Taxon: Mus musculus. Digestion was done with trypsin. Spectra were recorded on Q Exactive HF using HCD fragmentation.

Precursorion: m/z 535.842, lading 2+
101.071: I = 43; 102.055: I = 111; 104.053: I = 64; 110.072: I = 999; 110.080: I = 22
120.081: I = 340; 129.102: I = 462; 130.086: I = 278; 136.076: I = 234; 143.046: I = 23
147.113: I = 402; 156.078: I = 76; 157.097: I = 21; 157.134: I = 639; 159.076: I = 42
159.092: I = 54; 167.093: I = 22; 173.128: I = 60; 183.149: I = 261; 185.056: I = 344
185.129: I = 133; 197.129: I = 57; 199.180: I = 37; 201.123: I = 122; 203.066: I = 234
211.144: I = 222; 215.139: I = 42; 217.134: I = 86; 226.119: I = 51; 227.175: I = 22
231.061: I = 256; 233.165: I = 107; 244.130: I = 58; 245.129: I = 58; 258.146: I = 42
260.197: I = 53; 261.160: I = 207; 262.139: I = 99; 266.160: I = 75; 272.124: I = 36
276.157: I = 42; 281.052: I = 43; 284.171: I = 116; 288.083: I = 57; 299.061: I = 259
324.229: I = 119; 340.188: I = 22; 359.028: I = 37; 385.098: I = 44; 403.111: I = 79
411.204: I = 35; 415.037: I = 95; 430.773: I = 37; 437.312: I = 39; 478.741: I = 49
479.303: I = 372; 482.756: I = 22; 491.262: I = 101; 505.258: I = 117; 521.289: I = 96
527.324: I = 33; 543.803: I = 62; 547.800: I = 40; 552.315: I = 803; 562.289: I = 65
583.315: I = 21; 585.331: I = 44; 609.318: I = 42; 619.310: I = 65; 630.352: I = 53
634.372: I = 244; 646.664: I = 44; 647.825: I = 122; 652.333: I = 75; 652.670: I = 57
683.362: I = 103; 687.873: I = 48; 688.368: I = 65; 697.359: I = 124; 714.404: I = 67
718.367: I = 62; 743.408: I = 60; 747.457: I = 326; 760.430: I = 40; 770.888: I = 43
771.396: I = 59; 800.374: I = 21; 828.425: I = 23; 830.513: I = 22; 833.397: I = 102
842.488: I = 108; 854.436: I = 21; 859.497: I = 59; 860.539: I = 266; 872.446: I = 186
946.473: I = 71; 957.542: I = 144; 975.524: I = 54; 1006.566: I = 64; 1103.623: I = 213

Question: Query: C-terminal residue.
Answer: Residue: lysine (K).

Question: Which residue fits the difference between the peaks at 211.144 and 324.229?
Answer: They sit 113.085 apart, and that matches leucine or isoleucine (L/I) (residue mass 113.084).

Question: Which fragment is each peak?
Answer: imm. M (104.053), y1-H2O (129.102), y1-NH3 (130.086), y1 (147.113), a2 (183.149), b2 (211.144), b3 (324.229), y7++ (430.773), b4 (437.312), y8++ (479.303), y4 (521.289), p-NH3++ (527.324), y5 (634.372), y6 (747.457), y7 (860.539)

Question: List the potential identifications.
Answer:
1) LPLLLSRMK [almost certain, 99%]

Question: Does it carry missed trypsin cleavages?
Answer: The chain stayed uncut after R7, which makes 1.